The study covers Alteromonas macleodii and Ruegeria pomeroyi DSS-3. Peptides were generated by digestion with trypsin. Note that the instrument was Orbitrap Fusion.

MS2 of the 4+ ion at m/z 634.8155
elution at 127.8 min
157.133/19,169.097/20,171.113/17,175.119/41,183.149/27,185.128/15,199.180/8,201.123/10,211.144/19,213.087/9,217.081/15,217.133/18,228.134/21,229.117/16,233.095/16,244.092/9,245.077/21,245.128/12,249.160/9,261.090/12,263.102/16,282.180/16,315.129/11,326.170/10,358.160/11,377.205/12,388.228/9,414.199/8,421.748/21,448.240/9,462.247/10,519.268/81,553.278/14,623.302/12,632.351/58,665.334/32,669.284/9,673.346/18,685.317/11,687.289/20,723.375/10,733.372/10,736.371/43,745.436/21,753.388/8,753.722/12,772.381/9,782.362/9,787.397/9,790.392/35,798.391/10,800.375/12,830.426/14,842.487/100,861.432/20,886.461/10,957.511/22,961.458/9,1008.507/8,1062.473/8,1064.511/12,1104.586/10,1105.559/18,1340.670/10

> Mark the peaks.
157.133 = a2, 185.128 = b2, 315.129 = int AQD, 358.160 = int LDE, 377.205 = y3, 448.240 = y4, 519.268 = y5, 553.278 = y11++, 685.317 = b7, 733.372 = y7, 772.381 = y8-H2O, 790.392 = y8, 798.391 = b8, 861.432 = y9, 961.458 = b9, 1008.507 = y10, 1105.559 = y11

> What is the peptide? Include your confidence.
ALAQDADLYLLDEPFAGVDAATEK, probability 99%
Likely co-fragmented peptide: VQADGSELFDPLLGTWR (3+), giving 175.119 = y1, 228.134 = b2, 414.199 = b4, 462.247 = y3, 632.351 = y5, 687.289 = b7, 745.436 = y6, 800.375 = b8, 842.487 = y7, 957.511 = y8, 1062.473 = b10, 1104.586 = y9